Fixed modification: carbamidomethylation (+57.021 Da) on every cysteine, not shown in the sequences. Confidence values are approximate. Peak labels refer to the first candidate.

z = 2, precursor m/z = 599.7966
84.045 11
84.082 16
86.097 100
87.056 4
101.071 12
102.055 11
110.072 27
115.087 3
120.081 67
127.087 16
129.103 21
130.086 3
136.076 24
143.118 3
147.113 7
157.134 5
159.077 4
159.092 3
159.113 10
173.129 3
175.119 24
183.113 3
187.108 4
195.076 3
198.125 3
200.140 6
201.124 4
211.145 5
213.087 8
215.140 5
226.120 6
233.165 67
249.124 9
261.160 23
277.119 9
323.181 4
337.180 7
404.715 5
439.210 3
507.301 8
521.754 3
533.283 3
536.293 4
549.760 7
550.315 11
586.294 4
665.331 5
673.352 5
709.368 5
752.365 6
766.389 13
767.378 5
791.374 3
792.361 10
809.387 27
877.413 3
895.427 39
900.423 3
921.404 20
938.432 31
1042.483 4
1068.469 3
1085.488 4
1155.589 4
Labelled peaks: {"y1+": 175.119, "y4+": 550.315, "y5+": 665.331, "y6+": 752.365, "y7+": 809.387, "y8+": 938.432, "y9+": 1085.488, "b2+": 261.160, "y4-NH3+": 533.283, "y7-H2O+": 791.374, "y7-NH3+": 792.361, "y8-NH3+": 921.404, "y9-NH3+": 1068.469, "a2+": 233.165, "int(FE-CO)": 249.124, "int(FE)": 277.119, "Imm-E-H2O": 84.045, "Imm-L/I": 86.097, "Imm-E": 102.055, "Imm-F": 120.081}
Proposed peptides:
* LFEGSDGFK(carb)R | probable, 85%
PTMs: carbamylation on K9
Monoisotopic mass: 1197.5778 Da
Precursor mass error: +0.7 ppm
Explained intensity: 57%
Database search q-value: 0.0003
Observed mass: 1197.579 Da

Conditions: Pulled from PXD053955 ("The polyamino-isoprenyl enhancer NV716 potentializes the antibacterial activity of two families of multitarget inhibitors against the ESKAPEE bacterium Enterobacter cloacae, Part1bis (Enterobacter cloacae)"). Sample: Enterobacter cloacae. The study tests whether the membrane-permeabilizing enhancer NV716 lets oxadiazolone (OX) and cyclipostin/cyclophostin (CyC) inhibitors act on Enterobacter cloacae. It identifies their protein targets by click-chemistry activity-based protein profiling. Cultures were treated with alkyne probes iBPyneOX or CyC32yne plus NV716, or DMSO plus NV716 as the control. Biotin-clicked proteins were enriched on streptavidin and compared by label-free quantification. Conditions of this sample: strain: ATCC 23355; material: cell lysate; extract: streptavidin enrichment of click-labelled proteins. Protein cleavage by trypsin. Instrument | Q Exactive Plus. Fragment m/z values are singly charged equivalents where a charge could be assigned, and as recorded otherwise.